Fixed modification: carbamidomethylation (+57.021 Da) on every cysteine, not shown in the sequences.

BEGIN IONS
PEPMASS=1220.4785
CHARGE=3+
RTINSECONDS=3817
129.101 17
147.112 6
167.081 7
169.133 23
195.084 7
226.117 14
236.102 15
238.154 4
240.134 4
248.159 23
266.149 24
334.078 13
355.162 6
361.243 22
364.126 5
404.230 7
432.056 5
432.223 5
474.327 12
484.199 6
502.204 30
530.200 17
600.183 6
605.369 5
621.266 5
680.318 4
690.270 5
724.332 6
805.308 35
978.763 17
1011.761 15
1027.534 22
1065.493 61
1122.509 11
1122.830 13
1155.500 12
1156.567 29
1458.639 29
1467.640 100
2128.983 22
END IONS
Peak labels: y1-H2O = 129.101, y1 = 147.112, b2-H3PO4 = 167.081, internal-PQ = 226.117, y2 = 248.159, b3-H3PO4 = 334.078, internal-PQE = 355.162, y3 = 361.243, internal-S(ph)PV = 364.126, b3 = 432.056, y4 = 474.327, internal-PQEE = 484.199, b5-H3PO4 = 530.200, y5 = 605.369, internal-PVPQEE = 680.318, y8 = 1027.534, y17++ = 1065.493, y9 = 1156.567, y24-H3PO4++ = 1467.640
Candidate sequences: {"S(ph)PS(ph)PVPQEEHS(ph)DPEMTEEEKEYQMMLLTK": "90%"}
Mods: phosphorylation on S1, phosphorylation on S3 and phosphorylation on S11
Calculated mass: 3658.4245 Da
Intensity explained: 56%
Order taken from the database: S1-S3, P4-D12, P13-K20, Y22-M24

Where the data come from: Species: Homo sapiens. Protease: trypsin. Data acquired on Q Exactive Plus.